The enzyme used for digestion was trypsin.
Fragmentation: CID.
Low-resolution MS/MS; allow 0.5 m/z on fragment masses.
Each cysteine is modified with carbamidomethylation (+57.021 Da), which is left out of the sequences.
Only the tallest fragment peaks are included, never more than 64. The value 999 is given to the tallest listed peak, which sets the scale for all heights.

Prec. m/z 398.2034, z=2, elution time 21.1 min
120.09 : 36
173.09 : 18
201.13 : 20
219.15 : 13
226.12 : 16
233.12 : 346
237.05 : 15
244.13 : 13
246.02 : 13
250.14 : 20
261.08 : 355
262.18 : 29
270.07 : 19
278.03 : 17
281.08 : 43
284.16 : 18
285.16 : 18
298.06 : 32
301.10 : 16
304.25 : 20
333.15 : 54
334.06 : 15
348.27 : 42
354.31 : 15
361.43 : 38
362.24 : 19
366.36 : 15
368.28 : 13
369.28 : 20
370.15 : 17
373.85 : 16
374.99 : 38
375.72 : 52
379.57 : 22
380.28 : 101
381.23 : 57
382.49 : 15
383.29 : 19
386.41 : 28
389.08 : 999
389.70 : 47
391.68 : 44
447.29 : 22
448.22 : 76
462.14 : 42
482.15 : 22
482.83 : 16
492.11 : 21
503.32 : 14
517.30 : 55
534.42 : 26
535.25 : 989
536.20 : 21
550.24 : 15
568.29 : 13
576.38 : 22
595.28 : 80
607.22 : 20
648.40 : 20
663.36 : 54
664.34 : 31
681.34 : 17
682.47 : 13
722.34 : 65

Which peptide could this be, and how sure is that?
1. FLSGESR (almost certain)

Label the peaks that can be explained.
{"389.08": "prec-H2O 2+", "535.25": "y5", "261.08": "b2", "233.12": "a2", "448.22": "y4", "517.30": "y5-H2O", "348.27": "b3", "262.18": "y2", "534.42": "b5", "536.20": "y5 13C", "648.40": "y6"}

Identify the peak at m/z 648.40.
The peak at m/z 648.40 belongs to y6, i.e. the last 6 residues (LSGESR), charge 1+.

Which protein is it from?
Probable siderophore-binding lipoprotein YfiY (yfiY, O31567), residues 198 to 204.